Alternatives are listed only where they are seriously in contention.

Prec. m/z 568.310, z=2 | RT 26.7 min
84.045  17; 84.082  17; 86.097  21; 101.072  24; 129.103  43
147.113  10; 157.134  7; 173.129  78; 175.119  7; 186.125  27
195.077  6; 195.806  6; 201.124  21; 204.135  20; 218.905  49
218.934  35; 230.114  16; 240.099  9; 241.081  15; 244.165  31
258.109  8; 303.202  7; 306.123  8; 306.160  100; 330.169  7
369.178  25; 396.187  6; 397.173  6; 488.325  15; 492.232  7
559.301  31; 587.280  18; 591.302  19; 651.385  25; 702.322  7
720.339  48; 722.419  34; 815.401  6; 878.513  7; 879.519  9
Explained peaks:
mz,ion
147.113,y1
204.135,y2
303.202,y3
488.325,y4
651.385,y5
722.419,y6
878.513,y8
258.109,b2
129.103,y1-H2O
186.125,y2-H2O
240.099,b2-H2O
241.081,b2-NH3
396.187,b4-H2O
397.173,b4-NH3
815.401,b7-H2O
101.072,a1
230.114,a2
559.301,precursor-H2O^2
84.045,immonium E-H2O
84.082,immonium K-NH3
Call: QEGVAYK(cam)VGK
Probability: 90%
Not ruled out: none close
Intensity explained: 40% | Cleavages seen: 7 of 9 | Protein match: Dihydrolipoyl dehydrogenase (Dld, Q9VVL7) | Taxon: Drosophila melanogaster | Order not fixed by the main ion series: Q1-E2, G3-V4

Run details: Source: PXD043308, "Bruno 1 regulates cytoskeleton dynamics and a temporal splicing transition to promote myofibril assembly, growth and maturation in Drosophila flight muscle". Species sampled: Drosophila melanogaster. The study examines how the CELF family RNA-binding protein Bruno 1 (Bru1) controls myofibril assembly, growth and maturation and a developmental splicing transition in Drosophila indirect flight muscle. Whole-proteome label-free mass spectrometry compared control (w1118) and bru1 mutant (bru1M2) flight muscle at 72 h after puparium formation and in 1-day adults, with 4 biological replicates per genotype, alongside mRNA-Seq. Conditions of this sample: material: flight muscle. enzyme=trypsin. Instrument: Q Exactive HF (fragmentation by HCD).